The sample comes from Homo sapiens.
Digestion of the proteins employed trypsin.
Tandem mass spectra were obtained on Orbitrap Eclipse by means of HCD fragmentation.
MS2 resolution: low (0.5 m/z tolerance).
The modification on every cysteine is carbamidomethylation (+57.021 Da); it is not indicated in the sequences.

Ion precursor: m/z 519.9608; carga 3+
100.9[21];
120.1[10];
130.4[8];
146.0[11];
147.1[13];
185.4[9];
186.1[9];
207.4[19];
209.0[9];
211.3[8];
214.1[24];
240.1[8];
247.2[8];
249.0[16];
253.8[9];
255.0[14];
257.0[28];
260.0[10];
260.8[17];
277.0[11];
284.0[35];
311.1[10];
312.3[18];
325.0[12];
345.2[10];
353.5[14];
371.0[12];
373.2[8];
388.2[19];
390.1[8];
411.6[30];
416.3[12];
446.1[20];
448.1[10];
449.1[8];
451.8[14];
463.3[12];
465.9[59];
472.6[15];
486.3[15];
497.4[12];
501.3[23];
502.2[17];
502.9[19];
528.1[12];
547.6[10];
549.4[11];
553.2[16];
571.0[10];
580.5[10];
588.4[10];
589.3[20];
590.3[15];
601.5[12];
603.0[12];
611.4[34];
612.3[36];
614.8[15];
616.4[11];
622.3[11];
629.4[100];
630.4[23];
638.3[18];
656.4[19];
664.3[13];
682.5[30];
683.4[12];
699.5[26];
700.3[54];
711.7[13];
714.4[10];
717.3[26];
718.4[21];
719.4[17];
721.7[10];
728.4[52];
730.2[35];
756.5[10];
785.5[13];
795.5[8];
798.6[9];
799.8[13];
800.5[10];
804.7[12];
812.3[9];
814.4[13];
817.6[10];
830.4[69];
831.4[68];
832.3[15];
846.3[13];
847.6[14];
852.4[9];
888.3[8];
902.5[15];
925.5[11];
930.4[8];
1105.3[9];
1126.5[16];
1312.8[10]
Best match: SYHLSELVQQILK (0.90) / VLSCPATTLLNQLK (0.05)
Another sequence also explains some of the peaks.
Elemental formula: C71H116N18O21
Calculated monoisotopic mass: 1556.8562 Da
Precursor error: +2.8 ppm
Intensity explained: 21%
Bond coverage: 6 of 12
Precursor neutral mass: 1556.861 Da
Order not shown by the fragments: S1-H3, L4-E6
Ion assignments for the first candidate: y1 at 147.1; y3 at 373.2; b3 at 388.2; b4 or y4 at 501.3; y5-H2O at 611.4; y5 at 629.4; y5 isotope at 630.4; b6 at 717.3; y6 at 728.4; b7-H2O at 812.3; b7 at 830.4